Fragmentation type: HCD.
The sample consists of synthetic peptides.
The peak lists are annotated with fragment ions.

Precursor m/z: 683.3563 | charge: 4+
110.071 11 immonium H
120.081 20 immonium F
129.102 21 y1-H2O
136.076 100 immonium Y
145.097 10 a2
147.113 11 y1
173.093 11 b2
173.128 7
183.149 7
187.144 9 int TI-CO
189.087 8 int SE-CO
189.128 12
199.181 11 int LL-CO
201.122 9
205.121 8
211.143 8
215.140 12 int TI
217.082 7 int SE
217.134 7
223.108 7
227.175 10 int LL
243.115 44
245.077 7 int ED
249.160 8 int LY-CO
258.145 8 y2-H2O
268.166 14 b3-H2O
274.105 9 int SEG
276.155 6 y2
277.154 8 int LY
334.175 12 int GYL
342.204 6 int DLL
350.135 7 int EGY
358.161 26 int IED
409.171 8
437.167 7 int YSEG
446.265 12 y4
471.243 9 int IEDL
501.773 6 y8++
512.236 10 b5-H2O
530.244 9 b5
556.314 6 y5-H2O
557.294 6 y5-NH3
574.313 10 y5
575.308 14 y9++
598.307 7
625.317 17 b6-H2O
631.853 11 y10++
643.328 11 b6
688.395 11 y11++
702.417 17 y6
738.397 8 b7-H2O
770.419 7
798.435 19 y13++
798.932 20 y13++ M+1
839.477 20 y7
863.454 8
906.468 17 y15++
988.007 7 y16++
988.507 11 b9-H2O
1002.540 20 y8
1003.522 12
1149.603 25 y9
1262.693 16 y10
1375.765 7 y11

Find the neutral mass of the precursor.
By the relation M = (m/z − 1.00728) × 4, M is 2729.396 Da.

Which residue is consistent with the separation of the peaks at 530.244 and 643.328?
Gap 113.084: leucine or isoleucine (L/I), residue mass 113.084.

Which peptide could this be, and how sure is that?
ATIEDLLYSEGYLLFYHKQGLEK
Probability: 0.99

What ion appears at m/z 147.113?
The signal at m/z 147.113 corresponds to y1, namely the last residue (K), charge 1+.

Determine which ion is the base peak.
The ion immonium Y gives the peak at m/z 136.076; it corresponds to the immonium ion of tyrosine.